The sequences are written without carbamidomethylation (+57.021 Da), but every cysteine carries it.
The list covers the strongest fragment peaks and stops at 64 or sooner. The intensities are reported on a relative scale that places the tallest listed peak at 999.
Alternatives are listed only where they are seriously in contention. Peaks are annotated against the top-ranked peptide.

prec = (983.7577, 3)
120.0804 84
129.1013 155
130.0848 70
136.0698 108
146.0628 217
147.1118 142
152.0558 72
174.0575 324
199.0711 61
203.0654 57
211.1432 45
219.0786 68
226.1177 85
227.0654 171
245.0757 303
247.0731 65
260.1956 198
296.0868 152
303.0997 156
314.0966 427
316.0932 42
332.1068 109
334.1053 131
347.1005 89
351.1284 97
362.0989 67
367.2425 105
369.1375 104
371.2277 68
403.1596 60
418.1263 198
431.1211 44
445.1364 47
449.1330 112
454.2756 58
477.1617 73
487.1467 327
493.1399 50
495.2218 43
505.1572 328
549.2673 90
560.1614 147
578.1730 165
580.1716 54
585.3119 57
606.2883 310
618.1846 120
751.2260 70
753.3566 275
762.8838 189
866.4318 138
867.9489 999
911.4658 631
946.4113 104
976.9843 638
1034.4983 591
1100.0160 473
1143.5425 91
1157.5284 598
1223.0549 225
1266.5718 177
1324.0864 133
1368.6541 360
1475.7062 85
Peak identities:
120.0804	F immonium
129.1013	y1-H2O
130.0848	y1-NH3
146.0628	a1
147.1118	y1
174.0575	b1
203.0654	DS internal
211.1432	PL internal
219.0786	SM internal
226.1177	PQ internal
227.0654	ED-H2O internal
245.0757	ED internal
247.0731	MD internal
260.1956	y2
303.0997	b2
314.0966	EDS-H2O internal
316.0932	DSM-H2O internal
332.1068	EDS internal
334.1053	DSM internal
347.1005	GCE internal
362.0989	DMD internal
367.2425	PLR internal
371.2277	y3-H2O
403.1596	CEL internal
418.1263	b3
449.1330	DSMD internal
454.2756	SPLR internal
477.1617	a4
487.1467	b4-H2O
493.1399	MDMD internal
505.1572	b4
549.2673	y4
606.2883	y5
618.1846	b5-H2O
751.2260	b6
753.3566	y6
762.8838	y12++
866.4318	y7
867.9489	y14++
911.4658	y15++
976.9843	y16++
1034.4983	y17++
1100.0160	y18++
1143.5425	y9
1157.5284	y19++
1223.0549	y20++
1266.5718	y21++
1324.0864	y22++
1368.6541	y11
Assignment: (+42.01)-MEDSMDMDMSPLRPQNYLFGCELK
Estimated confidence: high, 99%
Chemical formula: C124H193N31O42S5
Precursor mass error: -0.3 ppm
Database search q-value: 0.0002
Protein: Nucleophosmin (NPM1, P06748)
Species: Homo sapiens

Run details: The sample under study is from Homo sapiens. Conditions of this sample: material: cancer cell line. The protein sample was treated with trypsin for digestion. Which instrument? Q Exactive Plus.